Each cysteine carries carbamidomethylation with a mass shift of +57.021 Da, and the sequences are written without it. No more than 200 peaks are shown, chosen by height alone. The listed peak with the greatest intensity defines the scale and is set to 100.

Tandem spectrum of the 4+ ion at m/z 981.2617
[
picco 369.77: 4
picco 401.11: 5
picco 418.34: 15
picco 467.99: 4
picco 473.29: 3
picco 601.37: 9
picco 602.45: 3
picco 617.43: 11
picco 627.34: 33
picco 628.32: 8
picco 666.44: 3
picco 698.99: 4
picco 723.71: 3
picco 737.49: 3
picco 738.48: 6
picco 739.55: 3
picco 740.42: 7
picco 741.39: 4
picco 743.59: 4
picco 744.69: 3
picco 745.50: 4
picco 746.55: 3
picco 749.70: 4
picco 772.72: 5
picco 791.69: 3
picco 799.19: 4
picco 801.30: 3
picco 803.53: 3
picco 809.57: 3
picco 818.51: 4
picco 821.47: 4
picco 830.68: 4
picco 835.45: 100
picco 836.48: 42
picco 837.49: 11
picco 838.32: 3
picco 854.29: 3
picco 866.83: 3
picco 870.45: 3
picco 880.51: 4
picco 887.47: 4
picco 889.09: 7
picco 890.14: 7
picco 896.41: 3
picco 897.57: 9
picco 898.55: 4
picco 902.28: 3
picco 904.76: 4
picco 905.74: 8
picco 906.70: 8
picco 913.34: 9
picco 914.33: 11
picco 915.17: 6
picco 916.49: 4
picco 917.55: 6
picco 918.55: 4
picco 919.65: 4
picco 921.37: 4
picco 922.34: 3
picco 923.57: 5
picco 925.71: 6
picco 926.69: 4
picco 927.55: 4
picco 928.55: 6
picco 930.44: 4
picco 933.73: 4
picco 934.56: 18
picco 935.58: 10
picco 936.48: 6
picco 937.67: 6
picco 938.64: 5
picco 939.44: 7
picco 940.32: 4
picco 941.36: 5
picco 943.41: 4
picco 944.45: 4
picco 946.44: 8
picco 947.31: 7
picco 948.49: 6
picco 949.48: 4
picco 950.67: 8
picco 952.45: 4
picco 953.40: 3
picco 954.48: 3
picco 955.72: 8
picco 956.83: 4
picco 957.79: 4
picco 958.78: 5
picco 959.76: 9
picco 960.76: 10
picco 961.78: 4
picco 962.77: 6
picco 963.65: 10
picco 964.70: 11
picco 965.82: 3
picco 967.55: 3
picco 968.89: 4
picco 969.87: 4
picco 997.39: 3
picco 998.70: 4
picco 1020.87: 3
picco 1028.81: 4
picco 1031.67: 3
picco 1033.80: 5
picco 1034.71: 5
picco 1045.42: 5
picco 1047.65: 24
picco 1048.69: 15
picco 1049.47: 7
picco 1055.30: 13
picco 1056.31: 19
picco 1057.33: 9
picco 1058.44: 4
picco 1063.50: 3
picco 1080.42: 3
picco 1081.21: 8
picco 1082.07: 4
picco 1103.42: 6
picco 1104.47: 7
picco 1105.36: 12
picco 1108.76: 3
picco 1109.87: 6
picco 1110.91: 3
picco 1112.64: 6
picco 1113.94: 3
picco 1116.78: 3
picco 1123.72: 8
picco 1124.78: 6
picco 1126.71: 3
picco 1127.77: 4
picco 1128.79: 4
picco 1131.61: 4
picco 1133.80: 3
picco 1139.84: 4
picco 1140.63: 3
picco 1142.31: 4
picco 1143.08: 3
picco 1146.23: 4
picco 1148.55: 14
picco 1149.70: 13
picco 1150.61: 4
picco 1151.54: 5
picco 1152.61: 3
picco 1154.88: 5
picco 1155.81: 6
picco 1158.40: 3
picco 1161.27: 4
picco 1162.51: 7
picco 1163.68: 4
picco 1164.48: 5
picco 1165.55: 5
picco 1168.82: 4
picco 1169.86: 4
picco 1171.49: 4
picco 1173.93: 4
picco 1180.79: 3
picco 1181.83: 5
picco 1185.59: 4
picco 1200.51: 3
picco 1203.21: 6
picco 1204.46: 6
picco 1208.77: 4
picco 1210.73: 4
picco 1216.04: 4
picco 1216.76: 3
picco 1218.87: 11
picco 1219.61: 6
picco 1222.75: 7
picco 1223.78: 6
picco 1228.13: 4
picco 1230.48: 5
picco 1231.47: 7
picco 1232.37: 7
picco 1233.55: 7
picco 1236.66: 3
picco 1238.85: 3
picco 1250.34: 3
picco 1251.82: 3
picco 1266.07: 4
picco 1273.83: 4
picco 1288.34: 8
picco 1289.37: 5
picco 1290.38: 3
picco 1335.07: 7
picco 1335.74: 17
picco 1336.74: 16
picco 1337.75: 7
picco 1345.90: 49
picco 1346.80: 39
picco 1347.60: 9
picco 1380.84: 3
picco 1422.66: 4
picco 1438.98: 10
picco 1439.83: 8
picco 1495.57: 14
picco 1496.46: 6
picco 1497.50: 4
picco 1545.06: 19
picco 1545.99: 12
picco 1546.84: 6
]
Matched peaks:
ion	m/z
y4	473.29
y5 +Q	601.37
y6 +H	738.48
y7 +P	835.45
y7^2+	418.34
y9 +LV	1047.65
y10^2+ +W	617.43
b8	821.47
b11 +IVD	1148.55
y8 or b9	934.56
y5 isotope	602.45
y6 isotope	739.55
y7 isotope	836.48
y9 isotope	1048.69
Candidates: {"VAVTELAHIVDETLAANNLDRSQLDWLVPHQANLR": "highly likely, 90%"}
Mods: none
Elemental formula: C172H277N51O54
Theoretical neutral mass: 3921.0497 Da
Precursor error: -8.2 ppm
Explained intensity: 19%
Bonds covered: 8 of 34
Precursor neutral mass: 3921.018 Da
Residues the ladder does not order: V1-H8, I9-D11, E12-D25, L27-V28, A32-R35

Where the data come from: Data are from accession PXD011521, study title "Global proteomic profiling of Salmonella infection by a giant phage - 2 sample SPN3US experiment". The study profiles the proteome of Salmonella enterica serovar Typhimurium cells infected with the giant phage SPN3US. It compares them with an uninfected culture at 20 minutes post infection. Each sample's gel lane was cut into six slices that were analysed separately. Digestion protease: trypsin. Mass spectrometer: LTQ Orbitrap Velos. Fragment m/z values are accurate only to about 0.5.